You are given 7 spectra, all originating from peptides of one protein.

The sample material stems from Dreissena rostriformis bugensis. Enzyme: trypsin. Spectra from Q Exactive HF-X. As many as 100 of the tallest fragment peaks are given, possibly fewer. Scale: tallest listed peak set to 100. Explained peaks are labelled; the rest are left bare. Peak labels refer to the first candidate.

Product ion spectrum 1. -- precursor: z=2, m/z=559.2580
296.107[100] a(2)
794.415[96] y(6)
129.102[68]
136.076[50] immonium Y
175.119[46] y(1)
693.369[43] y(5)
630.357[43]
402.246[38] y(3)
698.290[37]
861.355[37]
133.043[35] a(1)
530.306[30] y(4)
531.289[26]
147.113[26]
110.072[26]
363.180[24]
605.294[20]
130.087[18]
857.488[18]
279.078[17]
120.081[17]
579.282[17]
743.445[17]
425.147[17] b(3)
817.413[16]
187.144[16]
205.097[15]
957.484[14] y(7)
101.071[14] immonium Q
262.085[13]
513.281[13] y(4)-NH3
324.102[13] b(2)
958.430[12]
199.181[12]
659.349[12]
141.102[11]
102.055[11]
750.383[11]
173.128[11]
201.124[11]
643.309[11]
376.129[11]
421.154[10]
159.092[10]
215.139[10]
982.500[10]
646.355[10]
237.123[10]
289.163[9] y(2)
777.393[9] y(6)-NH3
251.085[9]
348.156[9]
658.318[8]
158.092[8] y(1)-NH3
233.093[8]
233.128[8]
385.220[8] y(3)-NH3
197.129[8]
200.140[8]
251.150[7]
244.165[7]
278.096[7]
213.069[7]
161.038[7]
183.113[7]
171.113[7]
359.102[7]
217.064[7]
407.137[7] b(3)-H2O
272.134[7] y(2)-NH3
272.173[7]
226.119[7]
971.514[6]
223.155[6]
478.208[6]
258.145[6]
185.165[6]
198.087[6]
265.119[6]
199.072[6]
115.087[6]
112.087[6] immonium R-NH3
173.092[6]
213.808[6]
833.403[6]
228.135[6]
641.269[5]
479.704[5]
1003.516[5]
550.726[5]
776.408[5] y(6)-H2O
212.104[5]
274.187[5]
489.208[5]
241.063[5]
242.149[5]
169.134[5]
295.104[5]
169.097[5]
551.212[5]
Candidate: C[Carbamidomethyl]YTYQLNR
Assignment confidence: very strong

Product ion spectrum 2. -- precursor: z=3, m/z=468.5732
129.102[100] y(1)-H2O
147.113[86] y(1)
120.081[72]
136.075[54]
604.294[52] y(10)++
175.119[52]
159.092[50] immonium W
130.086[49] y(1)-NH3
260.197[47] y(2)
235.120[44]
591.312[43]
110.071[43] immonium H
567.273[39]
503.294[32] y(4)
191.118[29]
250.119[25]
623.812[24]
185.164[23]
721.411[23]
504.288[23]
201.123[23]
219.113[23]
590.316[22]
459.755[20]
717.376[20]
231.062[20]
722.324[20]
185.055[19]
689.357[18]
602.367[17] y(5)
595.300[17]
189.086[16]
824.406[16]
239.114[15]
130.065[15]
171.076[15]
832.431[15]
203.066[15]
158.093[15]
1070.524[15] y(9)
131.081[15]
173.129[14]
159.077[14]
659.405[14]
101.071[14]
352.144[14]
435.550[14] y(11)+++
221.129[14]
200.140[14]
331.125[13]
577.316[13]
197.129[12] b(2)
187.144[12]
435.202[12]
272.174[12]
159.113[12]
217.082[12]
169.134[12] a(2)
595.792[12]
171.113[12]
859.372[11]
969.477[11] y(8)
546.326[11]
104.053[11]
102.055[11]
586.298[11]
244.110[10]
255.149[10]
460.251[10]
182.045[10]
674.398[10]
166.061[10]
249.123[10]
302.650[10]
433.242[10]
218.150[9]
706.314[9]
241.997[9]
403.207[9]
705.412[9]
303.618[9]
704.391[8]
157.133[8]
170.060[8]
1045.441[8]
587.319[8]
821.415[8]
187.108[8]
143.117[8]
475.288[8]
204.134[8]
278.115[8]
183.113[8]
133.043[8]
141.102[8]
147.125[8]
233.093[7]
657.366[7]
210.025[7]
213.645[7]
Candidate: VPHTHDDVGWLK
Assignment confidence: very strong

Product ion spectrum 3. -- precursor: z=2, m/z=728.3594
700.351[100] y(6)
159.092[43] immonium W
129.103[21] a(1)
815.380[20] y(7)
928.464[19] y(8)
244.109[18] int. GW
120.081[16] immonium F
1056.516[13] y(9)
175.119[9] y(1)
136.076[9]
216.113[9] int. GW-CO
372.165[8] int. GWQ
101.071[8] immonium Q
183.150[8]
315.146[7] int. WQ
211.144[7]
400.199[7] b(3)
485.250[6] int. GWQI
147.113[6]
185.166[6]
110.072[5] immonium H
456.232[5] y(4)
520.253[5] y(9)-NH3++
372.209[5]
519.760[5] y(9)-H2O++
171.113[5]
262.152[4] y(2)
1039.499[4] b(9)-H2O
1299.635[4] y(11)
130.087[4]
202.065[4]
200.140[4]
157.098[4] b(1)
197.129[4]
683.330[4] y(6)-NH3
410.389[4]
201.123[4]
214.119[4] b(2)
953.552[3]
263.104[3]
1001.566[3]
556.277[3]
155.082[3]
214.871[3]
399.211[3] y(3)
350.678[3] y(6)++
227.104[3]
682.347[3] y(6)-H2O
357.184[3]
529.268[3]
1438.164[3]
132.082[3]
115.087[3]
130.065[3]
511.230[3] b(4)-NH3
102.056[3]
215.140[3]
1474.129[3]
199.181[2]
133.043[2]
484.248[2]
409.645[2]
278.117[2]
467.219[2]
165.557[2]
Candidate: [Carbamyl]-IGWQIDPFGHSR
Assignment confidence: strong

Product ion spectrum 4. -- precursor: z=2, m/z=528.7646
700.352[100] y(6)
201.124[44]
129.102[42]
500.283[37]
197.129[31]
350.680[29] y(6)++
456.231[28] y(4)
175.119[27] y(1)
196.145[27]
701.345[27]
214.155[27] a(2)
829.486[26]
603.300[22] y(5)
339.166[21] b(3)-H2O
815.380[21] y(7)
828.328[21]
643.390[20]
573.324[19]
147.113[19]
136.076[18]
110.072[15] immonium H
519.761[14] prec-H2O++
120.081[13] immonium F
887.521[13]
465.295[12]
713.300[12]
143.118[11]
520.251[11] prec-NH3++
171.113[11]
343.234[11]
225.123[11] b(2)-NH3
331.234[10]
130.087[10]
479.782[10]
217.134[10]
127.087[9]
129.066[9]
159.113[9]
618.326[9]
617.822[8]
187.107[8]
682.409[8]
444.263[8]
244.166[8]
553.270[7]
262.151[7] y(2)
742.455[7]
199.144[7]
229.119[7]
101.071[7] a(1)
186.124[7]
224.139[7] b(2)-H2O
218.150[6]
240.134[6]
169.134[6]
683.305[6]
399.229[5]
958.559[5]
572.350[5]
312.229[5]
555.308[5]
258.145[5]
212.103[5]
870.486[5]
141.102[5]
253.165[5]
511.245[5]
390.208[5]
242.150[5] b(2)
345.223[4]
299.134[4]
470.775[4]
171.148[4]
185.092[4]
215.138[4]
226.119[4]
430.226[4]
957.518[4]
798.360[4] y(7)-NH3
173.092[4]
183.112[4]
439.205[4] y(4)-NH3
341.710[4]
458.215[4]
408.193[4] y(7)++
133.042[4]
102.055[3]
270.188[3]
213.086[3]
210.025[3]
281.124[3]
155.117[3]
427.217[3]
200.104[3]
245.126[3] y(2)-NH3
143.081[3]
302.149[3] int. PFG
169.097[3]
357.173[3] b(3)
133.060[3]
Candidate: QIDPFGHSR
Assignment confidence: very strong

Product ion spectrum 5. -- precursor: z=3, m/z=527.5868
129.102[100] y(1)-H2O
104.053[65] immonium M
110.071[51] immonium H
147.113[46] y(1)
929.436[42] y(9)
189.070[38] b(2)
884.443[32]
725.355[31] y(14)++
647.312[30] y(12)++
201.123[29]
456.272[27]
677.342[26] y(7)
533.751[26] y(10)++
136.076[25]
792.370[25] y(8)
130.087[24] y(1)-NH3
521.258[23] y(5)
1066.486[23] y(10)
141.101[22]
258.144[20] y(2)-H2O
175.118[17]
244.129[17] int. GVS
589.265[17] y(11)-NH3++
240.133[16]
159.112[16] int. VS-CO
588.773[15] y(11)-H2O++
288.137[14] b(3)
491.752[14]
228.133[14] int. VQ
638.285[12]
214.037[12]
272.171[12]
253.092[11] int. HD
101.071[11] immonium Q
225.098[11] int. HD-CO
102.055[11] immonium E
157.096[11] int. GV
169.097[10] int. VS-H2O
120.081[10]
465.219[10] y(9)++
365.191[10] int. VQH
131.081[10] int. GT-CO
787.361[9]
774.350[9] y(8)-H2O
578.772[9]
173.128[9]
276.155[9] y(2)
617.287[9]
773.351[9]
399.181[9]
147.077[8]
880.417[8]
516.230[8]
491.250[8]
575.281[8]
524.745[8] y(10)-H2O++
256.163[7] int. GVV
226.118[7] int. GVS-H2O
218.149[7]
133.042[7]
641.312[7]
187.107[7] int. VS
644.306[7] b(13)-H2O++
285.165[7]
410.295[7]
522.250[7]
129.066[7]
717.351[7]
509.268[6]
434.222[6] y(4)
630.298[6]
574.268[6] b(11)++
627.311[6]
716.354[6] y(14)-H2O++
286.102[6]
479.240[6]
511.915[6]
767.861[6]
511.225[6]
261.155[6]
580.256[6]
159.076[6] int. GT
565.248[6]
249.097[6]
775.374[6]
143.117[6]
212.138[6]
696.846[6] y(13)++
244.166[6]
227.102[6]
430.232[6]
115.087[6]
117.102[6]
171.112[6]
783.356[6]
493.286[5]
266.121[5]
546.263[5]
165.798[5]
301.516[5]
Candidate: MGVVQHHDGVSGTEK
Assignment confidence: very strong

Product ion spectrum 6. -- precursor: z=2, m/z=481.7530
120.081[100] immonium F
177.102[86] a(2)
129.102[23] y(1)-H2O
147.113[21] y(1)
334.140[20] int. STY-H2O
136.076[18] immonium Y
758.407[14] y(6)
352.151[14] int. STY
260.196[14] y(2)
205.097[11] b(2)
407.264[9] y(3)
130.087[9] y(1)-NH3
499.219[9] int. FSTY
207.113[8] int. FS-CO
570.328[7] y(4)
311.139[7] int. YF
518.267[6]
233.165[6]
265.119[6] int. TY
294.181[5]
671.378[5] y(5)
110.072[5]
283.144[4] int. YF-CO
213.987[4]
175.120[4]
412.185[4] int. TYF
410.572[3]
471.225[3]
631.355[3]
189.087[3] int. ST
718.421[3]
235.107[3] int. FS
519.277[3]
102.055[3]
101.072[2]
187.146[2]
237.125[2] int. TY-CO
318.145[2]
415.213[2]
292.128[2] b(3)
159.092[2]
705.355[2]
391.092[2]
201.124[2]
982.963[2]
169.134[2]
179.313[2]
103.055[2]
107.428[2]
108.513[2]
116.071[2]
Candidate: GFSTYFIK
Assignment confidence: very strong

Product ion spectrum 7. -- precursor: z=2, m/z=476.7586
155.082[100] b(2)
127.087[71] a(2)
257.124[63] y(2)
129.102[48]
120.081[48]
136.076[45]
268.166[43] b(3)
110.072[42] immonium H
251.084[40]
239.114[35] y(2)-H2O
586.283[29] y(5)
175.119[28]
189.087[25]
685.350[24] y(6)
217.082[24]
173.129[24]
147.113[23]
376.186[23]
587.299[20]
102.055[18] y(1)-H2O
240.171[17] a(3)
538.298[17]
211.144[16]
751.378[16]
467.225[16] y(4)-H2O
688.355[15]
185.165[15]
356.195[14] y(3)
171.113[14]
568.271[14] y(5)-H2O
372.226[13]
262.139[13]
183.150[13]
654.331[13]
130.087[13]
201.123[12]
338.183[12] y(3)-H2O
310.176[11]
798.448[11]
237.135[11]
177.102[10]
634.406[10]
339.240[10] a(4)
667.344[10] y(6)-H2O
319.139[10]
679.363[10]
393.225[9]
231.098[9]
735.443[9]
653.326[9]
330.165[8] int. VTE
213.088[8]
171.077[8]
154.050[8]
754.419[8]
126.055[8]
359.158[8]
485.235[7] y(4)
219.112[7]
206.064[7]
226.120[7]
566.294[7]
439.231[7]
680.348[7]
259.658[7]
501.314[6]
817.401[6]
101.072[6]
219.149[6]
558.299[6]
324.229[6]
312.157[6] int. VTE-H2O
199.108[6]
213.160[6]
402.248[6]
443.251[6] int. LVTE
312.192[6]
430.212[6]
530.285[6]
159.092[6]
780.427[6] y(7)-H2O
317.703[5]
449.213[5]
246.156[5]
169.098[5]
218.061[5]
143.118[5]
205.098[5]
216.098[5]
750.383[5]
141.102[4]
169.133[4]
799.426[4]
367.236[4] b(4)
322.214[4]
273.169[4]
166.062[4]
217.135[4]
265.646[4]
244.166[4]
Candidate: GPLVTEVHT
Assignment confidence: very strong

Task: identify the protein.
alpha-mannosidase (DPMN_035724, A0A9D4M9P2, Dreissena polymorpha).

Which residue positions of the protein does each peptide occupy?
VPHTHDDVGWLK (361-372), IGWQIDPFGHSR (484-495), QIDPFGHSR (487-495), CYTYQLNR (652-659), MGVVQHHDGVSGTEK (732-746), GFSTYFIK (877-884), GPLVTEVHT (984-992).

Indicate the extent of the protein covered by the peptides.
Out of 1342 residues, 64; that is 5%.